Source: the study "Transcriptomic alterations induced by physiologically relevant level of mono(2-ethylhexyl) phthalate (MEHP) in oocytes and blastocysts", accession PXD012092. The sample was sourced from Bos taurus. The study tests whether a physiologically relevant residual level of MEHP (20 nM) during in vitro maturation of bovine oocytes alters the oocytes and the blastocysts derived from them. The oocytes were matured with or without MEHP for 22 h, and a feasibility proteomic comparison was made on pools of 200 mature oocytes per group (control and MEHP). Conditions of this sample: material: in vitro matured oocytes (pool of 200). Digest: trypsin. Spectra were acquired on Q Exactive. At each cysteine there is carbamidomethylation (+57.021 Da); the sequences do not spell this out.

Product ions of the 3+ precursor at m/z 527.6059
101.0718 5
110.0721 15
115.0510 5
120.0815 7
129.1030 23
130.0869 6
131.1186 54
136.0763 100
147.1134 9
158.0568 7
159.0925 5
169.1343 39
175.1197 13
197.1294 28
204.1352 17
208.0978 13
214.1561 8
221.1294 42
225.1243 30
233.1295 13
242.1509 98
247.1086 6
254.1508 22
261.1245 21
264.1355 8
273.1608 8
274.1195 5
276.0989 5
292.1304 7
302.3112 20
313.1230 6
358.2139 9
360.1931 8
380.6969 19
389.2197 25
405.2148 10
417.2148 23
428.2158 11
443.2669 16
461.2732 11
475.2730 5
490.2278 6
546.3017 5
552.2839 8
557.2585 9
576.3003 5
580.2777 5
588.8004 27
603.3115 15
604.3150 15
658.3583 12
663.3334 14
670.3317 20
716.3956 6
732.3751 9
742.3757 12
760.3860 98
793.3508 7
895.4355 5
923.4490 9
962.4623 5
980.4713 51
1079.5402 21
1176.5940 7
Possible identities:
- LQYPVGYPSDKEGK - 99%
Molecular formula: C72H109N17O23 | Calculated mass: 1579.7882 Da | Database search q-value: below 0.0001 | Protein match: E3 ubiquitin-protein ligase UHRF (UHRF2, F1MFX7) | Residues: 636-649 | Observed mass: 1579.796 Da | Order taken from the database: L1-Q2, K11-E12
Marked peaks: 101.0718 is Imm-Q, 129.1030 is y1-H2O, 130.0869 is y1-NH3, 136.0763 is Imm-Y, 147.1134 is y1, 169.1343 is internal-PV-CO, 197.1294 is internal-PV, 204.1352 is y2, 214.1561 is a2, 225.1243 is b2-NH3, 233.1295 is internal-YP-CO, 242.1509 is b2, 254.1508 is internal-PVG, 261.1245 is internal-YP, 264.1355 is internal-QY-CO, 292.1304 is internal-QY, 360.1931 is internal-YPV, 380.6969 is y7^2+, 405.2148 is b3, 417.2148 is internal-YPVG, 428.2158 is internal-PSDK, 443.2669 is y4-H2O, 461.2732 is y4, 557.2585 is internal-PSDKE, 576.3003 is y5, 588.8004 is y11^2+, 658.3583 is b6, 663.3334 is y6, 670.3317 is y12^2+, 742.3757 is y7-H2O, 760.3860 is y7, 923.4490 is y8, 962.4623 is y9-H2O, 980.4713 is y9, 1079.5402 is y10, 1176.5940 is y11